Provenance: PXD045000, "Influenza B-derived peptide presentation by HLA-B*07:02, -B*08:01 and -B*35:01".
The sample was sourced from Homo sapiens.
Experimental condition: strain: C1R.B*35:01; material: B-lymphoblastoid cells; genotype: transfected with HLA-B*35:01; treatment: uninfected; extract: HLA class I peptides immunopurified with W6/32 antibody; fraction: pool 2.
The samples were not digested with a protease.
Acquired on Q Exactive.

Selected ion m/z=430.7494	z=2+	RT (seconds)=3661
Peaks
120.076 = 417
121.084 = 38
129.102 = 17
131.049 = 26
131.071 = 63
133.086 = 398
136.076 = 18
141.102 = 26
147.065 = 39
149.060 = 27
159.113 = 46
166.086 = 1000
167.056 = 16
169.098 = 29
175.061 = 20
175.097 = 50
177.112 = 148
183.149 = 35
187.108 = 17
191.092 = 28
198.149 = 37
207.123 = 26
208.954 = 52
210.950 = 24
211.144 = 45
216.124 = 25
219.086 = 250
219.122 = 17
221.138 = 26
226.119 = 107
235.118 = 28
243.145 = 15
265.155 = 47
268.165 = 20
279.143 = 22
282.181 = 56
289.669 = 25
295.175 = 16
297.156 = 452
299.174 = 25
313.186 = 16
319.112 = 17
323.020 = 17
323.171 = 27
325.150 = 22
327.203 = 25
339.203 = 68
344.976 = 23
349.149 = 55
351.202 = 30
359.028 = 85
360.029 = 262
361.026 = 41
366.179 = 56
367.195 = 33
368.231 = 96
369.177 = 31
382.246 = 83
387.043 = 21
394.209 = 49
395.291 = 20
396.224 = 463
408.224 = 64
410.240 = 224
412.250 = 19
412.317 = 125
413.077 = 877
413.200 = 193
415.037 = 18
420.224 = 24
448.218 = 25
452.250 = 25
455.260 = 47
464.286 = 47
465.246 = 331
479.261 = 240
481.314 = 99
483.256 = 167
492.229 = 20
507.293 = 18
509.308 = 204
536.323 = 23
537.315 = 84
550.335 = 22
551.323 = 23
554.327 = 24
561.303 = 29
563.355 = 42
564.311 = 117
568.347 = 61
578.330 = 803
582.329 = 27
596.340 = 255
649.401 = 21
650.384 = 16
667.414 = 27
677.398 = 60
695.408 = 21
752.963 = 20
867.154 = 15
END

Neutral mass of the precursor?
From (m/z − 1.00728) × 2 we get 859.484 Da.

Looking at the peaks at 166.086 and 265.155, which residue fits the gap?
The residue matching the gap of 99.069 is valine (V), residue mass 99.068.

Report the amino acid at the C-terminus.
That is phenylalanine (F).

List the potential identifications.
IPAGAVSVF [confident, 99%]

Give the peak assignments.
166.086 [y1], 183.149 [a2], 211.144 [b2], 226.119 [PAG internal], 265.155 [y2], 282.181 [b3], 297.156 [PAGA internal], 299.174 [AGAV internal], 339.203 [b4], 382.246 [a5], 396.224 [PAGAV internal], 410.240 [b5], 481.314 [a6], 483.256 [PAGAVS internal], 509.308 [b6], 561.303 [y6-H2O], 568.347 [a7], 578.330 [b7-H2O], 596.340 [b7], 667.414 [a8], 677.398 [b8-H2O], 695.408 [b8]

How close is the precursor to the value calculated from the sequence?
Error in ppm: +4.5 (calculated m/z 430.7475).

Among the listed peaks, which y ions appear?
y1 and y2.

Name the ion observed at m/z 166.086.
It is y1 at m/z 166.086: the last residue (F), charge 1+.